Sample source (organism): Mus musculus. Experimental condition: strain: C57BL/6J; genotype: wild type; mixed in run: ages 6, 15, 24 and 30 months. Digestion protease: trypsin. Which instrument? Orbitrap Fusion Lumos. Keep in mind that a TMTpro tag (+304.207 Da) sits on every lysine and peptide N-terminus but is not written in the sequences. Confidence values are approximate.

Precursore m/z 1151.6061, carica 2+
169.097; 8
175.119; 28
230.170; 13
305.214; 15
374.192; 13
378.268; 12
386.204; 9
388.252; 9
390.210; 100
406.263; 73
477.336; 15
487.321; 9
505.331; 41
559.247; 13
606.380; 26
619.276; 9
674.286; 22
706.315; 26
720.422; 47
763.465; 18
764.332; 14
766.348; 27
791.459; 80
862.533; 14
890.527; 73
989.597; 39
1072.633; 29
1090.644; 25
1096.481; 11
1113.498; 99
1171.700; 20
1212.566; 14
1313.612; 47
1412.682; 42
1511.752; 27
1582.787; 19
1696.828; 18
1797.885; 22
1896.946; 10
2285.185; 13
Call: TVTNAVVTVP(ox)AYFNDSQR
Assignment confidence: moderate
Measured neutral mass: 2301.198 Da
Explained peaks:
  175.119 y1+
  305.214 cleaved tag
  378.268 a1+
  386.204 int. VTNA
  390.210 y3+
  406.263 b1+
  477.336 a2+
  487.321 b2-H2O+
  505.331 b2+
  606.380 b3+
  619.276 y5+
  720.422 b4+
  763.465 a5+
  766.348 y6+
  791.459 b5+
  862.533 a6+
  890.527 b6+
  989.597 b7+
  1072.633 b8-H2O+
  1090.644 b8+
  1096.481 y9-NH3+
  1113.498 y9+
  1171.700 b9-H2O+
  1212.566 y10+
  1313.612 y11+
  1412.682 y12+
  1511.752 y13+
  1582.787 y14+
  1696.828 y15+
  1797.885 y16+
  1896.946 y17+